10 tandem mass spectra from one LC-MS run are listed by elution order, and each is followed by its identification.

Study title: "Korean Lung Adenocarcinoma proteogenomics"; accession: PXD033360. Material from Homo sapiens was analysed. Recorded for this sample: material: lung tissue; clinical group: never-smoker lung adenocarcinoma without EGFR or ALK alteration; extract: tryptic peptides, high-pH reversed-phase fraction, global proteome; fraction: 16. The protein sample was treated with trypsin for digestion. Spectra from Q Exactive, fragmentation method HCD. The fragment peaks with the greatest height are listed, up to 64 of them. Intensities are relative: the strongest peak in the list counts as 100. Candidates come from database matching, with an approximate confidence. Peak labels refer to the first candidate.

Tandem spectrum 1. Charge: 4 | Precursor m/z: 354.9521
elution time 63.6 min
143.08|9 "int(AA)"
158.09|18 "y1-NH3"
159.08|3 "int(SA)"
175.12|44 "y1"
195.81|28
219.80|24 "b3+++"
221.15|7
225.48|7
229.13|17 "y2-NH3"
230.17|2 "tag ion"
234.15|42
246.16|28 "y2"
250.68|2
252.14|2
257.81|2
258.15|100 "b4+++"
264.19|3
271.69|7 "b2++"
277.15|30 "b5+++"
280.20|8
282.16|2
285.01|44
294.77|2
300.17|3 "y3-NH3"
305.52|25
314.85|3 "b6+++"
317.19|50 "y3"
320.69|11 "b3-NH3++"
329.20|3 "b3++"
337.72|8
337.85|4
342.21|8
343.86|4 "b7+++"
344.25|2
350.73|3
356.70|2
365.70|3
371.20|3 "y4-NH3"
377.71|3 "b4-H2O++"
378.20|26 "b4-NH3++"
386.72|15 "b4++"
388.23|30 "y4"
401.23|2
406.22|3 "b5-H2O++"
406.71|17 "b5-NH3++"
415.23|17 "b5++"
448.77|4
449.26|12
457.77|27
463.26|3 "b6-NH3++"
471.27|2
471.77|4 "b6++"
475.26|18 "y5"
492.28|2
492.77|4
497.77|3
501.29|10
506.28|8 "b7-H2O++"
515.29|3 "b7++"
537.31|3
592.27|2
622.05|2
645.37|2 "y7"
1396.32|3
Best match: (tmt)-RRDDGLSAAAR, high

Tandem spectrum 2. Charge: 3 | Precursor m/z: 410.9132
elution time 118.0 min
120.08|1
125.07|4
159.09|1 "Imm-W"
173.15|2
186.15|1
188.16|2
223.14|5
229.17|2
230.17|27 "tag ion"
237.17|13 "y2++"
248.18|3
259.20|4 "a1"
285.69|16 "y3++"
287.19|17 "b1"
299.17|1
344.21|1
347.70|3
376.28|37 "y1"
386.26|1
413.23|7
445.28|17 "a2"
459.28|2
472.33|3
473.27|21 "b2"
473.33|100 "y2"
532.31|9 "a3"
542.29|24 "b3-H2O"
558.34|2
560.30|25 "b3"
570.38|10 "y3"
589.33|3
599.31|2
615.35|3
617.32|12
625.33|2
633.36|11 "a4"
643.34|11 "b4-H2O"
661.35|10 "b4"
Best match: (tmt)-GWSTPPK(tmt), high

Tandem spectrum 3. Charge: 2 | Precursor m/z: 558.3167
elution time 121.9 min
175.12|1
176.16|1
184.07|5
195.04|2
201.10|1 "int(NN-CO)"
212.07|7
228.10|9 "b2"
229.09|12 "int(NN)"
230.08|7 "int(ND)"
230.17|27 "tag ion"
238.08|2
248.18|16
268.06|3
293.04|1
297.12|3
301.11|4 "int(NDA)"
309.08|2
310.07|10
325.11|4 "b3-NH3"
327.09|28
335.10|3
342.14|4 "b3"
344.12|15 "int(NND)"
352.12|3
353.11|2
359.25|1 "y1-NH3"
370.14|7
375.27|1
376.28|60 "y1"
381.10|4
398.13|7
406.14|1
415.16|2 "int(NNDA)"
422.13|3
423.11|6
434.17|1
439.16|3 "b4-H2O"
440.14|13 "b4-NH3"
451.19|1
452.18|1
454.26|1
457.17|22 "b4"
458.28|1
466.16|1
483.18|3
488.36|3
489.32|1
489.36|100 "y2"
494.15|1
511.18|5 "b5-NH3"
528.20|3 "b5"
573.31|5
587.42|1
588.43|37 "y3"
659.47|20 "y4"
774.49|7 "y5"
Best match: (ac)-ANNDAVLK(tmt), high

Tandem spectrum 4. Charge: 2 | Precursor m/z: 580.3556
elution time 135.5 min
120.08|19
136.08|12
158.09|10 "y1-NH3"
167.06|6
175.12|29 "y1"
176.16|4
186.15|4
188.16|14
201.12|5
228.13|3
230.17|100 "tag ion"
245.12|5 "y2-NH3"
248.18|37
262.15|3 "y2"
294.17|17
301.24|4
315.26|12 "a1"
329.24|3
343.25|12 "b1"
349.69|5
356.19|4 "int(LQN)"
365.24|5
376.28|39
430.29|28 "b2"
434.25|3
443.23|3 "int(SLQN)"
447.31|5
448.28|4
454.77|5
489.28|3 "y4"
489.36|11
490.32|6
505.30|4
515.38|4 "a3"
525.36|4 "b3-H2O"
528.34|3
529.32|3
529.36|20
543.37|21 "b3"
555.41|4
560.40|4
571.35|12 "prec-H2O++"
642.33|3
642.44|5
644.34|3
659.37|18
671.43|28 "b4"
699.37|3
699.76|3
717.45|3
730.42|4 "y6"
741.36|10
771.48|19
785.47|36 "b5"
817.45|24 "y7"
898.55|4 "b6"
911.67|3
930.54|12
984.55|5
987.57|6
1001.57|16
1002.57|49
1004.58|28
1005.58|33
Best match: (tmt)-LSLQNLSR, high

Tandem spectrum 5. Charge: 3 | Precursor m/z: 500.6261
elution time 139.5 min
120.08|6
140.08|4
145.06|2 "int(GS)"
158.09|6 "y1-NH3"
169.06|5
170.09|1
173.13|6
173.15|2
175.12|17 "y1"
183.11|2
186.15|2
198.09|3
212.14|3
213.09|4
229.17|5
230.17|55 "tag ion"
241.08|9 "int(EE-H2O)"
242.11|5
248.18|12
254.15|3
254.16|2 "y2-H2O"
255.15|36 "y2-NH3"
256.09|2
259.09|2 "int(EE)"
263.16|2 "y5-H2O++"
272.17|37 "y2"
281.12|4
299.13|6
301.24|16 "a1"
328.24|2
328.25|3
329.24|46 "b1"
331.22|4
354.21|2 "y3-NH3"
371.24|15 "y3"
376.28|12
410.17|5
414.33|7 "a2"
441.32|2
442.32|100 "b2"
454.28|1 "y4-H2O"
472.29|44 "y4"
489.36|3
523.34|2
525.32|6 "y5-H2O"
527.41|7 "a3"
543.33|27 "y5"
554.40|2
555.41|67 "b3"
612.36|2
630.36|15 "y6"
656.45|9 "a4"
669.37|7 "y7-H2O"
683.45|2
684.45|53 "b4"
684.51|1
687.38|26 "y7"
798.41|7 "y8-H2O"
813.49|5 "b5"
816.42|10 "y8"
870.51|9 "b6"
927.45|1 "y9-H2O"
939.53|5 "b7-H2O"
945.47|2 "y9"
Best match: (tmt)-VLLEEGSATVPR, high

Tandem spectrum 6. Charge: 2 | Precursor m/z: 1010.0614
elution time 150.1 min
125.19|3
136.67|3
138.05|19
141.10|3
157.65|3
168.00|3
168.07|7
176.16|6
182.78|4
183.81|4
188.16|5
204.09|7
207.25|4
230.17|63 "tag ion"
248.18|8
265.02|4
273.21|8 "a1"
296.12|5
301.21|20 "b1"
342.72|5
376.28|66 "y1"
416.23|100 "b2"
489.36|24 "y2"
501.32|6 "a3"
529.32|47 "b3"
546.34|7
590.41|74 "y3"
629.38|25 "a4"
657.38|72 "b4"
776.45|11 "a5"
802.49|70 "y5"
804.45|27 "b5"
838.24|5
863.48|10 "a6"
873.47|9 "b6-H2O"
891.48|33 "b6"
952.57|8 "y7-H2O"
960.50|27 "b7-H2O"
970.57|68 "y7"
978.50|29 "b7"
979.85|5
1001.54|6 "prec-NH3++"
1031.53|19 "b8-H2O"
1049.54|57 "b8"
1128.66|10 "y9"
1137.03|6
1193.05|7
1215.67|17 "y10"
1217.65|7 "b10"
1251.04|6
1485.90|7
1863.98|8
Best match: (tmt)-ADLQFSSAPAPDTLK(tmt), high

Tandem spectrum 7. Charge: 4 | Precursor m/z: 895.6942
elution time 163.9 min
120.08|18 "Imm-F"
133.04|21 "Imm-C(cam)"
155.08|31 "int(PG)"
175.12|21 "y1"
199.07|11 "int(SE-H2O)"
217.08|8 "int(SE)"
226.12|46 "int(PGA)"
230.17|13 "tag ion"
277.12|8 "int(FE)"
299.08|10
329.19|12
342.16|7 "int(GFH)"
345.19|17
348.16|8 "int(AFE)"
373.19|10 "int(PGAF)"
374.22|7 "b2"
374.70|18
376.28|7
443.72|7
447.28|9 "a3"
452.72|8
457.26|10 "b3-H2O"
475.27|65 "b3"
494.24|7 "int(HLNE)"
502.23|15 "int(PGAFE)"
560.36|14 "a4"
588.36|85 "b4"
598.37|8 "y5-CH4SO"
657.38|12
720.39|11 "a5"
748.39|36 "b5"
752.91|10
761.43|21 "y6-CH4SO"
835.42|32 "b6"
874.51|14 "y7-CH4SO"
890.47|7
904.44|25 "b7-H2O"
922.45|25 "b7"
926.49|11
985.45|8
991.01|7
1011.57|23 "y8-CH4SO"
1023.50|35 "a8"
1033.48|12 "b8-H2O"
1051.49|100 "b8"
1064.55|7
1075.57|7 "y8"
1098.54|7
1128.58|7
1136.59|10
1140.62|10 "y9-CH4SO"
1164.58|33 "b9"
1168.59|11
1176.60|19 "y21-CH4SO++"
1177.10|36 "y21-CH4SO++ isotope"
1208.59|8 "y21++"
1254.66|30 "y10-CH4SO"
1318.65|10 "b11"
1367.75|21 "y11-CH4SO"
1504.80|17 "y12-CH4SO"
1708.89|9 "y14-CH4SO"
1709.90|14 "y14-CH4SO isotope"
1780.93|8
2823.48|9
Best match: (tmt)-SGTIC(cam)SSELPGAFEAAGFHLNEHLYNM(ox)IIR, fairly high

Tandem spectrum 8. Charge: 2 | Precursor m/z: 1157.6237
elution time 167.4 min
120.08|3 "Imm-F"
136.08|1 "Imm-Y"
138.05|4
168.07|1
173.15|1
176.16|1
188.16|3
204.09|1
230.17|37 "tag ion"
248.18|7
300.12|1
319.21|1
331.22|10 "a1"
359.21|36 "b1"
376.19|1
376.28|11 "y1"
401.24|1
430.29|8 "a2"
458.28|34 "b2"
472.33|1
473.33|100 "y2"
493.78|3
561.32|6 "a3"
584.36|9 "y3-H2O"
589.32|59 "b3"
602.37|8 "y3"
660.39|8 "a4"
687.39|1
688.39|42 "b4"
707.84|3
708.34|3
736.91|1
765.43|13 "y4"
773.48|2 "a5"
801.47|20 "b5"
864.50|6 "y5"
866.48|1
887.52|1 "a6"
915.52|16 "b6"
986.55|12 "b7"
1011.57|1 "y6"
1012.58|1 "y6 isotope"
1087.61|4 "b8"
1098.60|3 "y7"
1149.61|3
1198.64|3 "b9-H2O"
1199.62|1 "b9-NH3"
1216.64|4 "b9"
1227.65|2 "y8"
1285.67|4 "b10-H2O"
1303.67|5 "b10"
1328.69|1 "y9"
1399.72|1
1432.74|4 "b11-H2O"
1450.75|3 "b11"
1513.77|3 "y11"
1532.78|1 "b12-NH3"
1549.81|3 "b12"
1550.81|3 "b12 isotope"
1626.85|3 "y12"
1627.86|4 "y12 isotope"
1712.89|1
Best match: (tmt)-EVMVLNATESFVYEPK(tmt), high

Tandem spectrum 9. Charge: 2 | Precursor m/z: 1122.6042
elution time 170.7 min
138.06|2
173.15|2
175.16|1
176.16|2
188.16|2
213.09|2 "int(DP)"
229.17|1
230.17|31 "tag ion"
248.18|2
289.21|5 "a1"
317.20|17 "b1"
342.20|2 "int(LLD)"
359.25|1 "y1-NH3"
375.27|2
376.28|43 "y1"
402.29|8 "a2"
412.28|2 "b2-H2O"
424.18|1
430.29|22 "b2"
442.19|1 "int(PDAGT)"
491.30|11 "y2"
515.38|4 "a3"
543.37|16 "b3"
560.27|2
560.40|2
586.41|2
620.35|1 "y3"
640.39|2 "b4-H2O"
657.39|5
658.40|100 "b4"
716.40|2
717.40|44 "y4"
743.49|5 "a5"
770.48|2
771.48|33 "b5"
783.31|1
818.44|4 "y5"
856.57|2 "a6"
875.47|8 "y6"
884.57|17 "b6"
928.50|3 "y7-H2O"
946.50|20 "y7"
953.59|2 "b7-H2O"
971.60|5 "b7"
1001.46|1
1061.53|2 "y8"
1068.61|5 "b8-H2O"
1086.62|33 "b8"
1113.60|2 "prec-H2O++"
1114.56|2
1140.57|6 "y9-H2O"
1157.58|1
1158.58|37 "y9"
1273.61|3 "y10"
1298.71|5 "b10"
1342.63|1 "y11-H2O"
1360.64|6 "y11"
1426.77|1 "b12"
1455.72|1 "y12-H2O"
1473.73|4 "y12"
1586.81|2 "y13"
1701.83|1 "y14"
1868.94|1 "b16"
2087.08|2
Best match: (tmt)-SLLDIISDPDAGTPEDK(tmt), high

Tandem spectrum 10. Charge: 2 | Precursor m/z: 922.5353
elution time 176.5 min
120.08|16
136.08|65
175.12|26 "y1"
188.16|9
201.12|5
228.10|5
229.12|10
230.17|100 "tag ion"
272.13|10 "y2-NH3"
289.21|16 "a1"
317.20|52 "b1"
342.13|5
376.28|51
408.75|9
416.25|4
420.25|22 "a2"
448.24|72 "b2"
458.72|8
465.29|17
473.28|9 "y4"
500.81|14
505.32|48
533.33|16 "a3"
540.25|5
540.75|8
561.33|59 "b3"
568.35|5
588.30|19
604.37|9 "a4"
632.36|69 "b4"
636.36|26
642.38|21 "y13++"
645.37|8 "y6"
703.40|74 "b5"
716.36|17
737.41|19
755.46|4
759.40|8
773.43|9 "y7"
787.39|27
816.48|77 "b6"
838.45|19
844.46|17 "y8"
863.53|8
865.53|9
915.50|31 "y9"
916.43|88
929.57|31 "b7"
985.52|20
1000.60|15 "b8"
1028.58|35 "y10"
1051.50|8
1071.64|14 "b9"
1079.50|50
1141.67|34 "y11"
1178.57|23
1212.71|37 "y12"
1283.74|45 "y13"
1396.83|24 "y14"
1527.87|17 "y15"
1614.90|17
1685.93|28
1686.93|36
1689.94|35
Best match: (tmt)-SMLAALIAAQATALNR, high